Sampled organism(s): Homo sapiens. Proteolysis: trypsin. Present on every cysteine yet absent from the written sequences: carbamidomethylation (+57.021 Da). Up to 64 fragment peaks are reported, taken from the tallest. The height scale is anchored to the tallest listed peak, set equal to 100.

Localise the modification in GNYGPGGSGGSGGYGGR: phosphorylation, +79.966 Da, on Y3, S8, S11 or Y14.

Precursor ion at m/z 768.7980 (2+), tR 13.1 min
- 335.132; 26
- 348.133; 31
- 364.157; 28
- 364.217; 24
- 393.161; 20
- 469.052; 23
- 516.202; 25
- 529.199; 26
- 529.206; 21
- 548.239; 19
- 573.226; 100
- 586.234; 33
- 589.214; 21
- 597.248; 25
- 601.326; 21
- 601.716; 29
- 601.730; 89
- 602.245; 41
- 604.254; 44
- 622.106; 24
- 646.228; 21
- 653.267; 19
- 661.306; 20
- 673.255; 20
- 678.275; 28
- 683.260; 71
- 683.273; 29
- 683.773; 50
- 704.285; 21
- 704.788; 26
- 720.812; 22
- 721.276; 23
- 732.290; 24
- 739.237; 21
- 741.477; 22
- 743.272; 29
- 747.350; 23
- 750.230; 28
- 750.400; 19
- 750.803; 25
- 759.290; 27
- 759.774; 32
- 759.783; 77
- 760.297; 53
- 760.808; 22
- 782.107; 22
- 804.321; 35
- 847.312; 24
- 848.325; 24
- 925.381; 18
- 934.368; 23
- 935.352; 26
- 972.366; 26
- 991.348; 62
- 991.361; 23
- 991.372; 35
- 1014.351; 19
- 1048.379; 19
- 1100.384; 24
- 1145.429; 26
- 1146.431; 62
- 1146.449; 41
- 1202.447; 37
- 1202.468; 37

Result: site Y14, GNYGPGGSGGSGGY(ph)GGR. Looking at y(5) at 589.214 and y(6) at 646.228, the match is with Y14, not with S11. ion(s): y(5) at 589.214, b(10) at 804.321 and y(9) at 847.312 | fits: Y14 | does not fit: S8. It is Y14, and not Y3, that fits y(13)++ at 573.226, y(14)++ at 601.730 and y(14) at 1202.468.

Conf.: high, 99%
Annotation: y(13)++ = 573.23, y(14)++ = 601.73, prec-H2O++ = 759.78, y(15)++ = 683.26, prec-NH3++ = 760.30, y(14) = 1202.47, b(10) = 804.32, b(7)-NH3 = 586.23, y(13) = 1145.43, b(3) = 335.13, y(9) = 847.31, y(11) = 991.36, y(5) = 589.21, b(6)-NH3 = 529.21, y(6) = 646.23, b(8)-NH3 = 673.26, y(12) = 1048.38